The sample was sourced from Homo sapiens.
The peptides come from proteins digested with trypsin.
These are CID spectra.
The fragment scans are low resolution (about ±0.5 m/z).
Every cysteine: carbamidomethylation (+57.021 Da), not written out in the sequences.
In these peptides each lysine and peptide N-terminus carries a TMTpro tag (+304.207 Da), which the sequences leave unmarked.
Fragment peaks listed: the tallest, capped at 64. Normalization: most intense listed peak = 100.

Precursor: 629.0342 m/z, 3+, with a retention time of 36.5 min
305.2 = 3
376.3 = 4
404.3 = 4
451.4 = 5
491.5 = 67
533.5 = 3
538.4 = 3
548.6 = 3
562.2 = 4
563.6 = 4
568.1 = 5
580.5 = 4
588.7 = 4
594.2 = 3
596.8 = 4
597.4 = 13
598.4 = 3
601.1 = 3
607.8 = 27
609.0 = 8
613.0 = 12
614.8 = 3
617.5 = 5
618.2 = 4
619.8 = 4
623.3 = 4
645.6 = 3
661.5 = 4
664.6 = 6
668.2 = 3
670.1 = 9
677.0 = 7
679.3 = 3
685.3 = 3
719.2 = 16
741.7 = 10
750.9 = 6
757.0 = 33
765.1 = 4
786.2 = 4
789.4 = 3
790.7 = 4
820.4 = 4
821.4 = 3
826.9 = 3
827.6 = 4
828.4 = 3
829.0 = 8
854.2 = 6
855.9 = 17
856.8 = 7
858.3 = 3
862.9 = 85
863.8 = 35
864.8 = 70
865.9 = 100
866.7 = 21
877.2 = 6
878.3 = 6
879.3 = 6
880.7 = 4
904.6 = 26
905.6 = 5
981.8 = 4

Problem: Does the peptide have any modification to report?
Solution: The answer is no.

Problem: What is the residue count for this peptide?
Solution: It has 10 residues.

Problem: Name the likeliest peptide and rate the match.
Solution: VEQQDNFLKR
Chance of being right: 0.98
Also possible: none close

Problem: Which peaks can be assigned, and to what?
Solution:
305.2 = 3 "?"
376.3 = 4 "a1"
404.3 = 4 "b1"
451.4 = 5 "?"
491.5 = 67 "y5++"
533.5 = 3 "b2"
538.4 = 3 "?"
548.6 = 3 "?"
562.2 = 4 "?"
563.6 = 4 "?"
568.1 = 5 "?"
580.5 = 4 "?"
588.7 = 4 "?"
594.2 = 3 "?"
596.8 = 4 "?"
597.4 = 13 "?"
598.4 = 3 "?"
601.1 = 3 "?"
607.8 = 27 "?"
609.0 = 8 "?"
613.0 = 12 "y7++"
614.8 = 3 "?"
617.5 = 5 "?"
618.2 = 4 "?"
619.8 = 4 "?"
623.3 = 4 "?"
645.6 = 3 "?"
661.5 = 4 "b3"
664.6 = 6 "?"
668.2 = 3 "?"
670.1 = 9 "?"
677.0 = 7 "y8++"
679.3 = 3 "?"
685.3 = 3 "?"
719.2 = 16 "?"
741.7 = 10 "y9++"
750.9 = 6 "?"
757.0 = 33 "?"
765.1 = 4 "?"
786.2 = 4 "?"
789.4 = 3 "b4"
790.7 = 4 "?"
820.4 = 4 "?"
821.4 = 3 "?"
826.9 = 3 "?"
827.6 = 4 "?"
828.4 = 3 "?"
829.0 = 8 "?"
854.2 = 6 "?"
855.9 = 17 "b9++"
856.8 = 7 "?"
858.3 = 3 "?"
862.9 = 85 "?"
863.8 = 35 "?"
864.8 = 70 "?"
865.9 = 100 "?"
866.7 = 21 "?"
877.2 = 6 "?"
878.3 = 6 "?"
879.3 = 6 "?"
880.7 = 4 "?"
904.6 = 26 "b5"
905.6 = 5 "b5 13C"
981.8 = 4 "?"